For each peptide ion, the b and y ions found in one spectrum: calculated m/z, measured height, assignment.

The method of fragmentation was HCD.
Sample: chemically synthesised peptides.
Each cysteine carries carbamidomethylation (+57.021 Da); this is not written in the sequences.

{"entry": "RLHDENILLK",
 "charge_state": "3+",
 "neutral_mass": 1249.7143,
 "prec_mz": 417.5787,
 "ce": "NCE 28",
 "peak_list": [[147.113, 399, "y_1"], [204.129, 231, "b_3^2+"], [260.197, 215, "y_2"], [261.643, 386, "b_4^2+"], [270.192, 106, "b_2"], [326.164, 205, "b_5^2+"], [373.281, 143, "y_3"], [383.186, 999, "b_6^2+"], [407.251, 160, "b_3"], [439.728, 604, "b_7^2+"], [486.365, 58, "y_4"], [491.272, 22, "y_8^2+"], [496.270, 58, "b_8^2+"], [522.278, 127, "b_4"], [600.408, 116, "y_5"], [651.321, 62, "b_5"], [729.451, 90, "y_6"], [765.364, 491, "b_6"], [844.477, 104, "y_7"], [878.448, 322, "b_7"], [991.532, 153, "b_8"]]}

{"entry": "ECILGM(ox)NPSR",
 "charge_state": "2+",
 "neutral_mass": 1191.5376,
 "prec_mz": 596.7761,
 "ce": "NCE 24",
 "peak_list": [[175.119, 20, "y_1"], [262.151, 17, "y_2"], [290.081, 291, "b_2"], [359.204, 162, "y_3"], [395.697, 90, "y_7^2+"], [403.165, 217, "b_3"], [452.239, 85, "y_8^2+"], [473.247, 155, "y_4"], [516.249, 63, "b_4"], [532.255, 44, "y_9^2+"], [573.270, 7, "b_5"], [620.282, 86, "y_5"], [677.304, 999, "y_6"], [720.305, 16, "b_6"], [790.388, 630, "y_7"], [834.348, 13, "b_7"], [903.472, 314, "y_8"]]}

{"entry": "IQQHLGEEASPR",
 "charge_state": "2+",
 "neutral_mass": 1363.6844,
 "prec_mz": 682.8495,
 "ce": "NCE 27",
 "peak_list": [[242.150, 329, "b_2"], [370.208, 199, "b_3"], [430.241, 180, "y_4"], [498.249, 300, "y_9^2+"], [507.267, 300, "b_4"], [562.278, 355, "y_10^2+"], [620.352, 379, "b_5"], [626.307, 250, "y_11^2+"], [745.348, 999, "y_7"], [858.432, 559, "y_8"], [995.490, 382, "y_9"], [1093.527, 158, "b_10"], [1123.549, 482, "y_10"]]}

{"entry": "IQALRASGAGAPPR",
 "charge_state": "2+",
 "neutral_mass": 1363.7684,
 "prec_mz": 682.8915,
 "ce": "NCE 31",
 "peak_list": [[175.119, 235, "y_1"], [242.150, 247, "b_2"], [313.187, 230, "b_3"], [369.224, 426, "y_3"], [463.264, 45, "b_10^2+"], [470.260, 63, "y_10^2+"], [497.283, 75, "y_5"], [562.320, 66, "y_12^2+"], [568.320, 68, "y_6"], [582.372, 49, "b_5"], [625.342, 71, "y_7"], [712.374, 212, "y_8"], [783.411, 358, "y_9"], [996.559, 999, "b_11"]]}

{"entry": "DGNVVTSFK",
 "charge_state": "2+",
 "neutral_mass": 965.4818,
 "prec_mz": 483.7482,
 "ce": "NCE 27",
 "peak_list": [[147.113, 75, "y_1"], [173.056, 137, "b_2"], [287.099, 521, "b_3"], [291.168, 2, "y_5^2+"], [294.181, 97, "y_2"], [340.703, 8, "y_6^2+"], [381.213, 182, "y_3"], [386.167, 148, "b_4"], [397.724, 17, "y_7^2+"], [426.235, 3, "y_8^2+"], [482.261, 722, "y_4"], [485.235, 19, "b_5"], [581.329, 999, "y_5"], [586.283, 7, "b_6"], [680.398, 350, "y_6"], [794.441, 100, "y_7"], [820.384, 1, "b_8"], [851.462, 12, "y_8"]]}

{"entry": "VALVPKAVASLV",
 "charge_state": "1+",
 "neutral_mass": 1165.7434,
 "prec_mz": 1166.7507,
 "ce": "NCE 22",
 "peak_list": [[284.197, 50, "b_3"], [383.265, 67, "b_4"], [608.413, 82, "b_6"], [679.450, 260, "b_7"], [778.519, 523, "b_8"], [784.493, 955, "y_8"], [849.556, 420, "b_9"], [883.561, 90, "y_9"], [936.588, 275, "b_10"], [996.645, 74, "y_10"], [1049.672, 999, "b_11"]]}

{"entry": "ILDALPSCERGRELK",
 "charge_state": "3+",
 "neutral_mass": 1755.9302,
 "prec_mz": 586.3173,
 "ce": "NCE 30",
 "peak_list": [[147.113, 14, "y_1"], [227.175, 112, "b_2"], [342.202, 59, "b_3"], [413.239, 47, "b_4"], [526.324, 5, "b_5"], [578.295, 7, "b_10^2+"], [616.314, 353, "y_10^2+"], [672.856, 105, "y_11^2+"], [708.375, 260, "y_12^2+"], [749.378, 31, "b_13^2+"], [765.888, 999, "y_13^2+"], [822.430, 295, "y_14^2+"]]}

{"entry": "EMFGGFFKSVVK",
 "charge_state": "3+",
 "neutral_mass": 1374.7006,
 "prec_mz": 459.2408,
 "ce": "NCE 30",
 "peak_list": [[147.113, 239, "y_1"], [246.181, 95, "y_2"], [261.090, 27, "b_2"], [280.692, 10, "y_5^2+"], [345.250, 15, "y_3"], [354.226, 54, "y_6^2+"], [427.760, 106, "y_7^2+"], [432.282, 116, "y_4"], [456.271, 205, "y_8^2+"], [484.782, 999, "y_9^2+"], [558.316, 670, "y_10^2+"], [560.377, 114, "y_5"], [623.836, 22, "y_11^2+"], [707.445, 180, "y_6"], [854.513, 33, "y_7"], [911.535, 48, "y_8"], [968.556, 78, "y_9"], [1115.625, 5, "y_10"]]}

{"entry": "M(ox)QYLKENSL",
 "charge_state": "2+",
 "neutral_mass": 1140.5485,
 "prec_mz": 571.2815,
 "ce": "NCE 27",
 "peak_list": [[132.102, 203, "y_1"], [219.134, 342, "y_2"], [276.101, 697, "b_2"], [333.177, 52, "y_3"], [439.165, 551, "b_3"], [462.218, 118, "b_7^2+"], [462.219, 118, "y_4"], [505.734, 234, "b_8^2+"], [552.249, 244, "b_4"], [590.314, 446, "y_5"], [680.344, 35, "b_5"], [703.398, 584, "y_6"], [809.386, 115, "b_6"], [866.462, 999, "y_7"], [923.429, 232, "b_7"], [994.520, 108, "y_8"], [1010.461, 146, "b_8"]]}

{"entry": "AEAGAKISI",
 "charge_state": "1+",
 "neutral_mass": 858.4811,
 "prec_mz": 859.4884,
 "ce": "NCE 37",
 "peak_list": [[201.087, 979, "b_2"], [272.124, 204, "b_3"], [329.146, 999, "b_4"], [400.183, 400, "b_5"], [460.313, 372, "y_4"], [641.362, 470, "b_7"]]}